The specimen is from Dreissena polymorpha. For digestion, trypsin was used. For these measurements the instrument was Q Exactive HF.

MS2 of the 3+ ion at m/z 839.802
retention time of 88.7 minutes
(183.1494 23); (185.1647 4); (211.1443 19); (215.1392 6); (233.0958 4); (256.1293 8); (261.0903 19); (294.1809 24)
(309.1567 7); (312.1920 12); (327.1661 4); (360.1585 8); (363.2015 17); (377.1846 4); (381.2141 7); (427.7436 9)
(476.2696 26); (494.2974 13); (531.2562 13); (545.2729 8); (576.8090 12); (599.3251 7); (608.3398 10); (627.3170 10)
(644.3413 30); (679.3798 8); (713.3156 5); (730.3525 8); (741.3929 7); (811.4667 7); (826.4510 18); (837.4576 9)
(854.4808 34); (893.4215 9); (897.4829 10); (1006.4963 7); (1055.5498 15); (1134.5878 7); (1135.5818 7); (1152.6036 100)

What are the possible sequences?
MEVK(+43.01)LPLPLTSLPGTAFANAYIK
Confidence: probable, 90%

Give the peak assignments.
183.1494 [LP-CO internal] | 211.1443 [LP internal] | 215.1392 [LT internal] | 233.0958 [a2+] | 256.1293 [PGT internal] | 261.0903 [b2+] | 294.1809 [PLT-H2O internal] | 312.1920 [PLT internal] | 327.1661 [PGTA internal] | 360.1585 [b3+] | 377.1846 [GTAF internal] | 427.7436 [b7++] | 476.2696 [b8++] | 494.2974 [y4+] | 531.2562 [b4+] | 545.2729 [PGTAFA internal] | 576.8090 [y11++] | 608.3398 [y5+] | 627.3170 [b5-NH3+] | 644.3413 [b5+] | 679.3798 [y6+] | 741.3929 [b6+] | 826.4510 [y7+] | 837.4576 [b7-NH3+] | 854.4808 [b7+] | 897.4829 [y8+] | 1055.5498 [y10+] | 1134.5878 [y11-H2O+] | 1135.5818 [y11-NH3+] | 1152.6036 [y11+]

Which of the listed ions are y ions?
y4, y5, y6, y7, y8, y10 and y11.